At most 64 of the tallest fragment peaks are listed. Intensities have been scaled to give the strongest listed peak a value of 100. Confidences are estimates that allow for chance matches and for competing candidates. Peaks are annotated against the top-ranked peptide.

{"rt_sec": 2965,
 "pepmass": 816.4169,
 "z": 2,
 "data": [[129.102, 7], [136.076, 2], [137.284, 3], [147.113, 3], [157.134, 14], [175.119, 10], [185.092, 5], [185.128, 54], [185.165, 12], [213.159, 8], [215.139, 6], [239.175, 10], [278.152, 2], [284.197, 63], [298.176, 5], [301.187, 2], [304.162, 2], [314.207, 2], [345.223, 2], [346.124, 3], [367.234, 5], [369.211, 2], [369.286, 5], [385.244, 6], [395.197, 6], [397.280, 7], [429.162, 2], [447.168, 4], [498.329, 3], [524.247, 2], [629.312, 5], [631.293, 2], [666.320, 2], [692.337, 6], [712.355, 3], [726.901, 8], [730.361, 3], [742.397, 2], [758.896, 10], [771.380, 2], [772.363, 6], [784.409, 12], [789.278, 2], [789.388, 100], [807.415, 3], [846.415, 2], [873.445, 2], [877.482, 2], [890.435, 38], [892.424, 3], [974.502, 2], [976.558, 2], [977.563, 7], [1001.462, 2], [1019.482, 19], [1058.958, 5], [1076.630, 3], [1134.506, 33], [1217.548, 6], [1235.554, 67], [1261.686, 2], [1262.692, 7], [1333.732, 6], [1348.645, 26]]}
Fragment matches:
175.119 y1 +R
304.162 y2 +E
524.247 y4 +GY
692.337 y6 +PA
789.388 y7 +P
395.197 y7^2+
890.435 y8 +T
1019.482 y9 +E
1134.506 y10 +D
1235.554 y11 +T
1348.645 y12 +I
185.128 b2 +AL
284.197 b3 +V
397.280 b4 +I
498.329 b5 +T
742.397 b7 +DE
771.380 y7-H2O
772.363 y7-NH3
1001.462 y9-H2O
1217.548 y11-H2O
157.134 a2
369.286 a4
807.415 parent-H2O^2+
185.165 internal LV-CO
213.159 internal LV
215.139 internal IT
314.207 internal VIT
346.124 internal TDE
447.168 internal TDET
136.076 Imm-Y
Rank 1: ALVITDETPPAGYER
Estimated confidence: 99%
Alternative assignments: none in contention
Molecular formula: C72H114N18O25; Theoretical neutral mass: 1630.8203 Da; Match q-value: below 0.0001; Protein: Glu/Leu/Phe/Val dehydrogenase, dimerization region (Pden_4625, A1BAZ4); Precursor neutral mass: 1630.819 Da
Another precursor seems to contribute: SPIAGEVVSVAYRPGK (2+, m/z 815.45): y1 147.113, b2 185.092, b3 298.176, y3 301.187, b4 369.211, y9 976.558, y12 1261.686

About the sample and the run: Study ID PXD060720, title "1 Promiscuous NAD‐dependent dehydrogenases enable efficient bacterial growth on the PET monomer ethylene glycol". Sampled organism(s): Paracoccus denitrificans SD1. Recorded for this sample: material: cells. Protease used: trypsin. Fragmentation: HCD; instrument: Orbitrap Exploris 480.